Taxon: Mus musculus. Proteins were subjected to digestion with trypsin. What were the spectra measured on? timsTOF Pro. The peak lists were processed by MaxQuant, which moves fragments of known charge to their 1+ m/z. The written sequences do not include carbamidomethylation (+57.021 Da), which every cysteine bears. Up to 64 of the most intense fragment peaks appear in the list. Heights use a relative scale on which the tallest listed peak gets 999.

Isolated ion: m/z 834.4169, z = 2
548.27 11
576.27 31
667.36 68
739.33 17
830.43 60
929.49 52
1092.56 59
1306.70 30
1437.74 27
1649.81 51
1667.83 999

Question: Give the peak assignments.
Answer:
548.27,a4
576.27,b4
667.36,y6
739.33,b5
830.43,y7
929.49,y8
1092.56,y9
1306.70,y10
1437.74,y11
1667.83,p

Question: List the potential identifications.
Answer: ETMK(hib)YVYGQHGIR
Conf.: strong, 90%

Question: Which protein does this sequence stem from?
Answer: Solute carrier family 25 member 16 (Slc25a16, Q8C0K5), residues 285 to 297.